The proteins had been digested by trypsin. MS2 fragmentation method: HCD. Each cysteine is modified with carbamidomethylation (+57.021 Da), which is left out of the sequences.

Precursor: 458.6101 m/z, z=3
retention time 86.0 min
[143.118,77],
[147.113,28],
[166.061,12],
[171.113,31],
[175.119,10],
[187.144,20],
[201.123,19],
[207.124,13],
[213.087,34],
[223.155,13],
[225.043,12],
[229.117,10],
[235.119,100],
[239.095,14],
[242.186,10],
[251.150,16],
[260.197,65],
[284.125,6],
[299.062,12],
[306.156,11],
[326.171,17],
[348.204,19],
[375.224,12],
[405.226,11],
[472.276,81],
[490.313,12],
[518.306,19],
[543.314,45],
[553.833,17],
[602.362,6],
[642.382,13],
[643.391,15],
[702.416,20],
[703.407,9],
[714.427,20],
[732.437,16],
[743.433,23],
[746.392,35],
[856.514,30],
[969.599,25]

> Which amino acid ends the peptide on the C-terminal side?
K, lysine.

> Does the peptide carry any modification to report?
None.

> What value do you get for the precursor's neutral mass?
From (m/z − 1.00728) × 3 we get 1372.808 Da.

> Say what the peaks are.
y1 at 147.113; y2 at 260.197; y3 at 375.224; y4 at 472.276; y5 at 543.314; y6 at 642.382; y7 at 743.433; y8 at 856.514; y9 at 969.599; y10++ at 553.833; y11++ at 602.362; b2 at 171.113; b4 at 405.226; b5 at 518.306; b7 at 732.437; y2-H2O at 242.186; b7-H2O at 714.427; a2 at 143.118; a5 at 490.313; internal TV at 201.123; internal PH-CO at 207.124; internal PD at 213.087; internal HI-CO at 223.155; internal DL at 229.117; internal PH at 235.119; internal HI at 251.150; internal APD at 284.125; internal APH at 306.156; internal PDL at 326.171; internal PHI at 348.204

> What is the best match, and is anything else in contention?
1) VAPHILTVAPDLK, probability 99%

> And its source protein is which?
Aspartate aminotransferase (B9G79_15305, A0A1Z3NBH5, Bdellovibrio bacteriovorus), residues 217 to 229.

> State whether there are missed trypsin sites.
None.

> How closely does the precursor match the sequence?
The calculated value is m/z 458.6099, and the resulting error is +0.5 ppm.

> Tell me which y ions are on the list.
y1, y2, y3, y4, y5, y6, y7, y8, y9, y10 and y11.